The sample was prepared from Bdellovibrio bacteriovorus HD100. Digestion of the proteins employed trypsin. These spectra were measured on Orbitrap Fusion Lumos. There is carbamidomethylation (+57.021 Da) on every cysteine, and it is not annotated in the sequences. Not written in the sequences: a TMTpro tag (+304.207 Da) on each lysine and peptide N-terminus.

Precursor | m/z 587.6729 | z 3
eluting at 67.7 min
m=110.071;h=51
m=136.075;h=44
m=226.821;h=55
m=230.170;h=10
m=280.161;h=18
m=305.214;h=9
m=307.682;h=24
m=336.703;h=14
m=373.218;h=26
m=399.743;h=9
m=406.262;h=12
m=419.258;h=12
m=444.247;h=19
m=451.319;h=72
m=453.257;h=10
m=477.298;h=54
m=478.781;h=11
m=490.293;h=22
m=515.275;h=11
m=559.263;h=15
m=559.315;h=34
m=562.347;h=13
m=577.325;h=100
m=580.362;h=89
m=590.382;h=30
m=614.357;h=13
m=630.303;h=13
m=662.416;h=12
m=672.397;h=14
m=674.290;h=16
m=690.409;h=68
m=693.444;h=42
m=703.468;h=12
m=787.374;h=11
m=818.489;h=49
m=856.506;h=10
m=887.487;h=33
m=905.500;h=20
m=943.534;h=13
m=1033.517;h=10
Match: NASIQSYLEK, probability 99%
Modified residues: only the fixed ones
Chemical formula: C66[13C]14H131N15[15N]4O24
Precursor mass error: +0.2 ppm
Intensity explained: 55%
Bond coverage: 9 of 9
Protein match: Aerobactin siderophore biosynthesis protein iucA (iucA, Q6MMQ0)
Organism: Bdellovibrio bacteriovorus
Measured neutral mass: 1759.997 Da
Peaks accounted for: 451.319: y1, 580.362: y2, 693.444: y3, 856.506: y4, 943.534: y5, 419.258: b1, 490.293: b2, 577.325: b3, 690.409: b4, 905.500: b6, 562.347: y2-H2O, 559.315: b3-H2O, 672.397: b4-H2O, 887.487: b6-H2O, 662.416: a4, 136.075: imm. Y, 305.214: intact tag